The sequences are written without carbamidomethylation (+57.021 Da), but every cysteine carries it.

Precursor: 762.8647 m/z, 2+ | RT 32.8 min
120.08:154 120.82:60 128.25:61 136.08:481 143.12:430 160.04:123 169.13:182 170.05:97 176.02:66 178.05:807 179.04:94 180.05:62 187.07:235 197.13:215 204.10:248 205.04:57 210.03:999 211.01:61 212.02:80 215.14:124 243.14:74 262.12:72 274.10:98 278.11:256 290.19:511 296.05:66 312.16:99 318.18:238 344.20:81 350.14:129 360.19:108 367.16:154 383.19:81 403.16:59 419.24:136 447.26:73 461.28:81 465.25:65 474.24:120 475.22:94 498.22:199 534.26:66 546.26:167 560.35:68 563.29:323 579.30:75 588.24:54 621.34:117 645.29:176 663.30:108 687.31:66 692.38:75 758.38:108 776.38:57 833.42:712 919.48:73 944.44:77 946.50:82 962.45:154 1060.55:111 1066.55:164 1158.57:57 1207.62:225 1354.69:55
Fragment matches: 120.08 = imm(F) | 136.08 = imm(Y) | 187.07 = y2-NH3 | 204.10 = y2 | 215.14 = a2 | 243.14 = b2 | 274.10 = int. SAD | 312.16 = b3-H2O | 318.18 = int. FLG | 350.14 = y3-NH3 | 360.19 = int. PVY | 367.16 = y3 | 383.19 = b4-H2O | 474.24 = int. PVYN | 498.22 = b5-H2O | 546.26 = y5-NH3 | 563.29 = y5 | 645.29 = b6-H2O | 663.30 = b6 | 758.38 = b7-H2O | 776.38 = b7 | 944.44 = b9-H2O | 962.45 = b9 | 1158.57 = b11
Peptide call: ELSADFLGEPVYNA (99%)
Mods: none; Molecular formula: C69H101N15O24; Calculated monoisotopic mass: 1523.7144 Da; Explained intensity: 36%; Source protein: Putative hydroxylamine oxidoreductase hao (hao_2, A0A2C9CG41); Taxon: Kuenenia stuttgartiensis; Measured neutral mass: 1523.715 Da; Termini: one end was not made by the enzyme

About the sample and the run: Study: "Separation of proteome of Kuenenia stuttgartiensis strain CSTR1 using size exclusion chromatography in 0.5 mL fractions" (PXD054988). Sample origin: Candidatus Kuenenia stuttgartensis. Recorded for this sample: run type: fraction series; strain: CSTR1; material: cell extract; extract: size exclusion fraction F3 (0.5 mL); fraction: F3. Peptides were produced with trypsin as the protease. Acquired on Orbitrap Fusion with HCD.